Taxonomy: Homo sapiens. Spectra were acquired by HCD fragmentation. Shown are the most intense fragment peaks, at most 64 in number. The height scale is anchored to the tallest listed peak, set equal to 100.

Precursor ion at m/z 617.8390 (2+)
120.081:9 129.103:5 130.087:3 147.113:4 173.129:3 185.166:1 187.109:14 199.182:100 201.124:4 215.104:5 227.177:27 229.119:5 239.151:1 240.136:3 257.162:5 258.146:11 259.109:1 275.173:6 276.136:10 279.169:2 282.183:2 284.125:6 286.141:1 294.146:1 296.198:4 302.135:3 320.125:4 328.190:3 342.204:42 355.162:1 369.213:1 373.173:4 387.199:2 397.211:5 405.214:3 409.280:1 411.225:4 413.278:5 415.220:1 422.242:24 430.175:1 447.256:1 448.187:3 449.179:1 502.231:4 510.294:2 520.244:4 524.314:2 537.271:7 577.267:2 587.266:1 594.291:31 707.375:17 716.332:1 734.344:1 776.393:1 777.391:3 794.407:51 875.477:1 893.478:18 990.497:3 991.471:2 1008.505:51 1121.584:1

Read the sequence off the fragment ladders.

The precursor is at m/z 617.8390, its charge is 2+, and its neutral mass is 1233.663 Da.

Reading the y ions from the C-terminus, with water plus a proton (19.018) as the start:
y1 147.113: +128.095 = K
y2 275.173: +128.060 = Q
y3 422.242: +147.069 = F
y4 537.271: +115.029 = D
y5 594.291: +57.020 = G
y6 707.375: +113.084 = L/I
y7 794.407: +87.032 = S
y8 893.478: +99.071 = V
y9 1008.505: +115.027 = D
y10 1121.584: +113.079 = L/I
Subtracting the last y ion from MH+: 113.09 = L/I

b ions in order from the N-terminus, measured from a proton (1.007):
b2 227.177: +226.170 = possibly L/I + L/I
b3 342.204: +115.027 = D

LIDVSIGDFQK is the matched peptide, and its calculated mass is 1233.661 Da. The steps do not tell L from I, so the letters chosen there are not shown by the ladders.

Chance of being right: 0.99
Interpreted peaks: 147.113 -> y1 | 275.173 -> y2 | 422.242 -> y3 | 537.271 -> y4 | 594.291 -> y5 | 707.375 -> y6 | 794.407 -> y7 | 893.478 -> y8 | 1008.505 -> y9 | 1121.584 -> y10 | 227.177 -> b2 | 342.204 -> b3 | 129.103 -> y1-H2O | 130.087 -> y1-NH3 | 257.162 -> y2-H2O | 258.146 -> y2-NH3 | 405.214 -> y3-NH3 | 520.244 -> y4-NH3 | 577.267 -> y5-NH3 | 776.393 -> y7-H2O | 990.497 -> y9-H2O | 991.471 -> y9-NH3 | 510.294 -> b5-H2O | 199.182 -> a2 | 173.129 -> int. SI-CO | 187.109 -> int. VS | 201.124 -> int. SI | 215.104 -> int. DV | 229.119 -> int. ID | 276.136 -> int. FQ | 284.125 -> int. DVS-H2O | 286.141 -> int. IGD | 302.135 -> int. DVS | 320.125 -> int. GDF | 328.190 -> int. IDV | 373.173 -> int. SIGD | 415.220 -> int. IDVS | 448.187 -> int. GDFQ | 120.081 -> immonium F